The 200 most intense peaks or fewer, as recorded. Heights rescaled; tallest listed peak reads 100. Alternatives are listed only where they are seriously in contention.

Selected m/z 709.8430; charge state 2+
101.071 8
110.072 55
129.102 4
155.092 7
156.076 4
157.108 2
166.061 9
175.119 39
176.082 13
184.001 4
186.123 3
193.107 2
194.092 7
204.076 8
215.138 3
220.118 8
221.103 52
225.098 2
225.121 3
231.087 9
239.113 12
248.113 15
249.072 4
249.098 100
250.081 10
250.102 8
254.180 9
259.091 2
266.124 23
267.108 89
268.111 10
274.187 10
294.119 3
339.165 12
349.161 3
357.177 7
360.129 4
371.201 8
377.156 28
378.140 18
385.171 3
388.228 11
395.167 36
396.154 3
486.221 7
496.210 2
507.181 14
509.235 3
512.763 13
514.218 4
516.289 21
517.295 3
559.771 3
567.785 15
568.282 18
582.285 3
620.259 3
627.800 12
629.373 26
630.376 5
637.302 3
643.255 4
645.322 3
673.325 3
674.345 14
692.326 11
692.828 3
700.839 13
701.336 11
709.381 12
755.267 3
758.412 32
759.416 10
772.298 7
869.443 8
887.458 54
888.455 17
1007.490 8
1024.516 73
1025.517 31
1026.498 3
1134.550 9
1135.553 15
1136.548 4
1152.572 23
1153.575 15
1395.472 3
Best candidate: EHQHEEIQNVR
Conf.: 99%
PTMs: none | Formula: C58H91N21O21 | Precursor error: +1.1 ppm | Intensity explained: 74% | Bond coverage: 10 of 10 | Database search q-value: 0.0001 | Protein match: Atlastin-3 (ATL3, Q6DD88) | Position in protein: 240-250 | Taxon: Homo sapiens | Residues whose order the peaks leave open: none
Peak annotations: 101.07 -> imm(Q), 110.07 -> imm(H), 157.11 -> y1-H2O, 175.12 -> y1, 239.11 -> a2, 249.10 -> b2-H2O, 250.10 -> b2-H2O 13C, 259.09 -> int(EE), 266.12 -> int(HQ), 267.11 -> b2, 268.11 -> b2 13C, 274.19 -> y2, 371.20 -> y3-NH3, 377.16 -> b3-H2O, 378.14 -> b3-NH3, 388.23 -> y3, 395.17 -> b3, 396.15 -> int(HEE), 509.24 -> int(HEEI), 512.76 -> y8^2, 514.22 -> b4-H2O, 516.29 -> y4, 517.30 -> y4 13C, 567.79 -> y9-H2O^2, 568.28 -> y9-NH3^2, 629.37 -> y5, 630.38 -> y5 13C, 643.26 -> b5-H2O, 645.32 -> y10^2, 700.84 -> precursor-H2O^2, 701.34 -> precursor-H2O^2 13C, 758.41 -> y6, 759.42 -> y6 13C, 772.30 -> b6-H2O, 869.44 -> y7-H2O, 887.46 -> y7, 888.46 -> y7 13C, 1007.49 -> y8-NH3, 1024.52 -> y8, 1025.52 -> y8 13C, 1135.55 -> y9-NH3, 1136.55 -> y9-NH3 13C, 1152.57 -> y9, 1153.58 -> y9 13C

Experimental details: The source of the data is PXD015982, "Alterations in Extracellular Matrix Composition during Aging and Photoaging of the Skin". Sample origin: Homo sapiens. Conditions of this sample: material: skin, forearm (sun-exposed); extract: cellular fraction (NaCl/CHAPS). Enzymatic digestion was performed using trypsin. The mass spectrometer was LTQ Orbitrap Velos.